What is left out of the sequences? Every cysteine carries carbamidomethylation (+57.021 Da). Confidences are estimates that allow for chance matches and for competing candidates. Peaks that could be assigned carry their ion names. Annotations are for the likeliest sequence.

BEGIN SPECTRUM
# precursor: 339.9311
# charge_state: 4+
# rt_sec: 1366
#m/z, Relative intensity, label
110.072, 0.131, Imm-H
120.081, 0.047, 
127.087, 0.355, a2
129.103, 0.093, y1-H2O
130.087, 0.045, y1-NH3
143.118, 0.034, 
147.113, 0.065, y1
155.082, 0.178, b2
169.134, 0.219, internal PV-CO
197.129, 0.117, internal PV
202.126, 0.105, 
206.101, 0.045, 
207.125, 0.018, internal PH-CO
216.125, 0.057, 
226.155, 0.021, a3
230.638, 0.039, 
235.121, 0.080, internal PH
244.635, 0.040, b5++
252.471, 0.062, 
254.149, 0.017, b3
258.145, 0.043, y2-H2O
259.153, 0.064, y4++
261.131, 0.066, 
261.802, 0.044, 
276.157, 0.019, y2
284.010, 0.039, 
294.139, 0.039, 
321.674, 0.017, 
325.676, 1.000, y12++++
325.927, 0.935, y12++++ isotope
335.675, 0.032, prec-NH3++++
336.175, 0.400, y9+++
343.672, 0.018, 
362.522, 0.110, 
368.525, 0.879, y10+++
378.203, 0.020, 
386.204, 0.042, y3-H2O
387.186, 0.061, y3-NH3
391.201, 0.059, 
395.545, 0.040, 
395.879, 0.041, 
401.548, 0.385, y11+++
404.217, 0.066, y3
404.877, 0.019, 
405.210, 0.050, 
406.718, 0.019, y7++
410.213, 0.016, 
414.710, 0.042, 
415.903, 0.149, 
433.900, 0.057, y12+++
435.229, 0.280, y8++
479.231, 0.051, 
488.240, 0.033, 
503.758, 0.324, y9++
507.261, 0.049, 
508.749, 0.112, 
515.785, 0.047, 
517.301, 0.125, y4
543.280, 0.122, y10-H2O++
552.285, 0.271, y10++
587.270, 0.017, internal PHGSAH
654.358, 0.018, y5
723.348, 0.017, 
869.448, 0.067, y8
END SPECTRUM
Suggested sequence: GPVPHGSAHLQEK
Conf.: 99%
Mods: none; Theoretical neutral mass: 1355.6946 Da; Precursor mass error: +0.5 ppm; Bond coverage: 11 of 12; Taxon: Homo sapiens; Order taken from the database: S7-A8

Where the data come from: Origin (species): Homo sapiens. Fragmentation | HCD.